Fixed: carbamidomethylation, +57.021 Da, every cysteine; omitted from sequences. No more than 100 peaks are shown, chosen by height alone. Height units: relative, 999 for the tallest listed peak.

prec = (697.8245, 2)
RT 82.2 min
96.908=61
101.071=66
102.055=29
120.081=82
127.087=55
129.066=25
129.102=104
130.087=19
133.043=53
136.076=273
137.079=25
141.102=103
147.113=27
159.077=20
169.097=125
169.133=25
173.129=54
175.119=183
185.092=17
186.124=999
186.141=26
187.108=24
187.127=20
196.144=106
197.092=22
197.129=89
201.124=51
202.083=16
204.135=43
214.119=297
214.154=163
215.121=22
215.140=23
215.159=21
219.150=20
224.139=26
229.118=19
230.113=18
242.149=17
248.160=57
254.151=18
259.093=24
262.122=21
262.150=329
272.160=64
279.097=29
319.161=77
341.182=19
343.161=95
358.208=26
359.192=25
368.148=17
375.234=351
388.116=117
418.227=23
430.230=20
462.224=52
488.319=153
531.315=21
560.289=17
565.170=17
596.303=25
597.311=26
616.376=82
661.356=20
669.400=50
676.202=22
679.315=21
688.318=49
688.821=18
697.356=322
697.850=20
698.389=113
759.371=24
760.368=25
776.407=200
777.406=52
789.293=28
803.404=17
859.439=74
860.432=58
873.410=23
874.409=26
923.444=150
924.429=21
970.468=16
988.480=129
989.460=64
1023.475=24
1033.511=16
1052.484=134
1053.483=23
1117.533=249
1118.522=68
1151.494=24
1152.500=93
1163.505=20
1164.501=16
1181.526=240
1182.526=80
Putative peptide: NVEEM(+15.99)CQILSR
Probability correct: 0.99
PTMs: oxidation on M5
Molecular formula: C55H95N17O21S2
Calculated mass: 1393.6330 Da
Precursor mass error: +1.0 ppm
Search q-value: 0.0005
Precursor neutral mass: 1393.634 Da
Stretches of unproven order: N1-V2
Fragment matches:
101.071,immonium Q
102.055,immonium E
133.043,immonium C(cam)
173.129,int LS-CO
175.119,y(1)
186.124,a(2)
187.127,a(2) 13C
197.092,b(2)-NH3
201.124,int LS
214.119,b(2)
214.154,int QI-CO
215.121,b(2) 13C
215.159,int QI-CO 13C
229.118,int VE
242.149,int QI
259.093,int EE
262.150,y(2)
343.161,b(3)
358.208,y(3)-NH3
375.234,y(3)
462.224,y(7)(2+)
488.319,y(4)
565.170,int EM(+15.99)CQ
616.376,y(5)
776.407,y(6)
777.406,y(6) 13C
859.439,y(7)-CH4SO
923.444,y(7)
988.480,y(8)-CH4SO
1052.484,y(8)
1053.483,y(8) 13C
1117.533,y(9)-CH4SO
1181.526,y(9)
1182.526,y(9) 13C

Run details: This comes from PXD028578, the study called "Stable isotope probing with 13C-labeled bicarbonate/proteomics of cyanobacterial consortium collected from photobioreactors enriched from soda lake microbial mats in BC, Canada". The sample was taken from Phormidium sp. OSCR. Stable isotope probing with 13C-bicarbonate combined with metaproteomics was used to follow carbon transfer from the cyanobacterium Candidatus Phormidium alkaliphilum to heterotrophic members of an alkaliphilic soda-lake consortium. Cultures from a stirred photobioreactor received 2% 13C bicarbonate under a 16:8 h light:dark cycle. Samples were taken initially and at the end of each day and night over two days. Experimental condition: material: cell pellet; treatment: 13C-bicarbonate (2% 13C); setting: stirred photobioreactor, 16:8 h light:dark. Protein cleavage by trypsin. Spectra were recorded on Q Exactive using HCD fragmentation.